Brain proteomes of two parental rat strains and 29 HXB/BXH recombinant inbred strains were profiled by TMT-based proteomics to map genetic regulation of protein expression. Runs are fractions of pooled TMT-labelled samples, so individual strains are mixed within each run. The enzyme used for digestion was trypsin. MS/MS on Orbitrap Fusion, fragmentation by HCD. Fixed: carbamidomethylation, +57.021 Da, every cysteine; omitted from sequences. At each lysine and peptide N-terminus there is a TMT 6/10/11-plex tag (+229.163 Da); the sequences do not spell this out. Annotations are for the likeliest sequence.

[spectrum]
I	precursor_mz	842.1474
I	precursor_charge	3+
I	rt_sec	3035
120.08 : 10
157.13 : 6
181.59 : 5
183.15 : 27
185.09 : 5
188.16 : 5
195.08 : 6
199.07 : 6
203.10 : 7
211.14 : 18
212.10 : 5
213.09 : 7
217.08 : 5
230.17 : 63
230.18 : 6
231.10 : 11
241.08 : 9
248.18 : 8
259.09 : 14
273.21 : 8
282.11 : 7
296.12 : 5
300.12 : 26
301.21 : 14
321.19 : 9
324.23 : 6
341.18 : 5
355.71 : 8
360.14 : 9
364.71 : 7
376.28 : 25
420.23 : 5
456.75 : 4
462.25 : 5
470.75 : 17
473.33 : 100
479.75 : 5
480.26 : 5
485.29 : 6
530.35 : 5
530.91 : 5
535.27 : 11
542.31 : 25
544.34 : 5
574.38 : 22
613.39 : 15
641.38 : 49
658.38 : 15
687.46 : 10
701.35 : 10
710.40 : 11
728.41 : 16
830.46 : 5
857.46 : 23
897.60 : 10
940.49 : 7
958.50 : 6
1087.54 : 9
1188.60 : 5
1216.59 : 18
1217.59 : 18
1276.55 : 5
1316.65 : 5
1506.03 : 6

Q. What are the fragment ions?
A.
376.28	y1 +K
473.33	y2 +P
574.38	y3 +T
687.46	y4 +L
897.60	y6 +PL
301.21	b1 +A
485.29	b3 +PS
542.31	b4 +G
641.38	b5 +V
728.41	b6 +S
857.46	b7 +E
958.50	b8 +T
1087.54	b9 +E
1216.59	b10 +E
710.40	b6-H2O
940.49	b8-H2O
273.21	a1
613.39	a5
1188.60	a10
183.15	int. PL-CO
185.09	int. PS
199.07	int. SE-H2O
203.10	int. ET-CO
211.14	int. PL
213.09	int. ET-H2O
217.08	int. SE
231.10	int. ET
241.08	int. EE-H2O
259.09	int. EE
324.23	int. PLL
341.18	int. PSGV
360.14	int. ETE
230.17	tag ion
1217.59	b10 iso1

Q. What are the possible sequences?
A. APSGVSETEEVALQPLLTPK
Certainty: 99%

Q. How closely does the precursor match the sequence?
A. Referenced to the computed m/z of 842.1473, the error is +0.1 ppm.